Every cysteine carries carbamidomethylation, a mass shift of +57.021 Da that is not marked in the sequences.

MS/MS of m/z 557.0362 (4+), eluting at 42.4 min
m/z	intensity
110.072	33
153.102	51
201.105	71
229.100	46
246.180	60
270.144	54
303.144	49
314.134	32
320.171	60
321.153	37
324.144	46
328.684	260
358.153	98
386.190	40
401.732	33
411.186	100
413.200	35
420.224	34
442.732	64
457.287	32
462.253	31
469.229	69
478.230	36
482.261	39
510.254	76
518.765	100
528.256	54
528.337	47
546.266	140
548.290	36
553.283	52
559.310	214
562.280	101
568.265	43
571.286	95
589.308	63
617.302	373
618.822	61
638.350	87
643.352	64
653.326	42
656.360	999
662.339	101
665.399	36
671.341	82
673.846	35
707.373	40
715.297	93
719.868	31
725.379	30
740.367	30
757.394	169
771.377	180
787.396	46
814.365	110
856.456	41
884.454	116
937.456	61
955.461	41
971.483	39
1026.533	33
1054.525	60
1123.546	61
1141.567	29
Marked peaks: {"int(PM-CO)": 201.105, "int(PM)": 229.100, "y2": 246.180, "b2-NH3": 303.144, "int(PSE)": 314.134, "b2": 320.171, "y6 2+": 328.684, "b7 2+": 386.190, "int(PPSE)": 411.186, "int(PSEV)": 413.200, "y8 2+": 442.732, "y4": 462.253, "b9-H2O 2+": 469.229, "b9 2+": 478.230, "int(PPSEV)": 510.254, "b10-H2O 2+": 518.765, "b4-H2O": 528.256, "b4": 546.266, "y5": 559.310, "b11-H2O 2+": 562.280, "b11 2+": 571.286, "a5": 589.308, "b5": 617.302, "b12-H2O 2+": 618.822, "y6-H2O": 638.350, "y6": 656.360, "b13-H2O 2+": 662.339, "b13 2+": 671.341, "b14 2+": 719.868, "b7": 771.377, "y7": 787.396, "y8": 884.454, "b9-H2O": 937.456, "b9": 955.461, "y9": 971.483, "a10": 1026.533, "b10": 1054.525, "b11-H2O": 1123.546, "b11": 1141.567}
ID: YRPEAPGPSVSLSPMPPSEVK [99%]
Elemental formula: C99H157N25O31S
Calculated mass: 2224.1198 Da
Backbone bonds with an ion: 14 of 20
Source protein: Sodium channel modifier 1 (SCNM1, Q9BWG6)
Organism: Homo sapiens
Precursor neutral mass: 2224.116 Da
Stretches of unproven order: Y1-R2, P3-E4, P6-G7, P8-S9, S18-E19, V20-K21

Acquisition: Taxonomy: Homo sapiens. Proteins were cut into peptides with trypsin. Acquired with HCD fragmentation.